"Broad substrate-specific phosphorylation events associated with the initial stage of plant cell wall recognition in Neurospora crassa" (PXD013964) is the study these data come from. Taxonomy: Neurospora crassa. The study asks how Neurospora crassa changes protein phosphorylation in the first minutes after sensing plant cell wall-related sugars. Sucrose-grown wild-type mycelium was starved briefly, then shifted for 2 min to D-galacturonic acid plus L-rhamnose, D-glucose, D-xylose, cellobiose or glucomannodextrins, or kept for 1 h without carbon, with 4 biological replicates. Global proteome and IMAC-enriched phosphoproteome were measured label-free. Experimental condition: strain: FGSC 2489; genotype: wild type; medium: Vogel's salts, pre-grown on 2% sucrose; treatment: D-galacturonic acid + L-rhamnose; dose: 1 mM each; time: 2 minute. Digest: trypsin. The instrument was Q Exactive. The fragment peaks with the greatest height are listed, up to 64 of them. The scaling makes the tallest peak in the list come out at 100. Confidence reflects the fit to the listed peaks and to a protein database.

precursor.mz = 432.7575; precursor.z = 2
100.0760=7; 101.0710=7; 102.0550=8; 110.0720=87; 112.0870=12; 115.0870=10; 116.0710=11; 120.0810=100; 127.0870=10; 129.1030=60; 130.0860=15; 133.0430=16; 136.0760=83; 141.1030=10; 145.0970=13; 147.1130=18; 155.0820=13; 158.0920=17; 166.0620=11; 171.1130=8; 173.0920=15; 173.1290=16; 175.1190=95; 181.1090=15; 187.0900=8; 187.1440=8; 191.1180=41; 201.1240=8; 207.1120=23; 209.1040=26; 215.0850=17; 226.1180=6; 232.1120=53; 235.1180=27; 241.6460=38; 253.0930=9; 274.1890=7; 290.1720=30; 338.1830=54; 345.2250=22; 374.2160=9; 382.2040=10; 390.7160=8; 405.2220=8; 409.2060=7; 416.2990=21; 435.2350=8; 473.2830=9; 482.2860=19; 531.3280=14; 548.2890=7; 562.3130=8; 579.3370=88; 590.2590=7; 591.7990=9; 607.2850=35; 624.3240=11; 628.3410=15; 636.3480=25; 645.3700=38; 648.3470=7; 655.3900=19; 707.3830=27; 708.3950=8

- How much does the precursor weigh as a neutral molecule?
  863.500 Da. Working: subtract the proton mass 1.00728 from the m/z, then multiply by 2.

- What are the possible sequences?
  #1 ATIPHAVR 99%

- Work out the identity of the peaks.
  110.0720: immonium H; 112.0870: immonium R-NH3; 145.0970: a2; 155.0820: b2-H2O; 158.0920: y1-NH3; 173.0920: b2; 175.1190: y1; 241.6460: y4 2+; 274.1890: y2; 290.1720: y5 2+; 345.2250: y3; 405.2220: internal-PHAV; 482.2860: y4; 562.3130: y5-NH3; 579.3370: y5

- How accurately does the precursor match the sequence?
  Against the calculated m/z of 432.7561, the error is +3.1 ppm.